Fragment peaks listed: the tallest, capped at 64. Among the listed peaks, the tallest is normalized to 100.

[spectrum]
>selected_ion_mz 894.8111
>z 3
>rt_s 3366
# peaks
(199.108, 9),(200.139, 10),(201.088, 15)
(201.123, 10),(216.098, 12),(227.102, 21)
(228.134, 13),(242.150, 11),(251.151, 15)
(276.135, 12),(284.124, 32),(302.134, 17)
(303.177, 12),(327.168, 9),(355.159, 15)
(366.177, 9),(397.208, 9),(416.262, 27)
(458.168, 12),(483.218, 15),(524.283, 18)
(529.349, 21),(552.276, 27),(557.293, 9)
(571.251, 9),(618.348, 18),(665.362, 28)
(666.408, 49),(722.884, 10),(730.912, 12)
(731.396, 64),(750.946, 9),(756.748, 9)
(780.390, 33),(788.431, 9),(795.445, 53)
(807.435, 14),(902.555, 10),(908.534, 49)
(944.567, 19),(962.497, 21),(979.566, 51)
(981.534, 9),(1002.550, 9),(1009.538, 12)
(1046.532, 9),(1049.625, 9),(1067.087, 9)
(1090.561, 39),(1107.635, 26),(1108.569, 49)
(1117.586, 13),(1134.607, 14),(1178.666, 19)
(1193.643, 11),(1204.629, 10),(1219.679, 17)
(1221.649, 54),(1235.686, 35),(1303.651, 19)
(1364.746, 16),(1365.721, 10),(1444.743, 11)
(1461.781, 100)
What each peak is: 303.177 (y2 +QR); 416.262 (y3 +I); 529.349 (y4 +L); 666.408 (y5 +H); 795.445 (y6 +E); 908.534 (y7 +I); 979.566 (y8 +A); 1107.635 (y9 +Q); 1178.666 (y10 +A); 1235.686 (y11 +G); 618.348 (y11++); 1364.746 (y12 +E); 1461.781 (y13 +P); 731.396 (y13++); 1009.538 (y18++); 1134.607 (y20++ +HL); 201.088 (b2 +AE); 302.134 (b3 +T); 552.276 (b5 +IH); 665.362 (b6 +L); 780.390 (b7 +D); 1108.569 (b10 +LSQ); 1221.649 (b11 +L); 1444.743 (y13-NH3); 722.884 (y13-NH3++); 284.124 (b3-H2O); 397.208 (b4-H2O); 962.497 (b9-H2O); 1090.561 (b10-H2O); 1204.629 (b11-NH3); 524.283 (a5); 199.108 (int. PE-CO); 201.123 (int. LS); 216.098 (int. SQ); 227.102 (int. PE); 242.150 (int. QL); 251.151 (int. IH); 355.159 (int. PEGA); 366.177 (int. HLD); 483.218 (int. PEGAQ)
Match: AETIHLDLSQLPEGAQAIEHLIQR
Certainty: about even, 50%
Could also be: AETIHLDLSQLPEGAQAIEHIIQR [about even, 50%]
Observed mass: 2681.411 Da

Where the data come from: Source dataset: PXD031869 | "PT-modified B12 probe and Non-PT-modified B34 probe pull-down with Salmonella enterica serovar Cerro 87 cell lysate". The sample was prepared from Salmonella enterica subsp. enterica serovar Cerro. Streptavidin bead pull-down with biotinylated DNA probes, SDS-PAGE, in-gel trypsin digestion, Strata X desalting, nano-LC C18 (44 min gradient), Q Exactive HCD MS/MS, Mascot search. Experimental condition: strain: Cerro 87; material: cell lysate pull-down; medium: LB; treatment: PT-modified DNA probe B12 pull-down. Proteolysis: trypsin. Instrument | Q Exactive.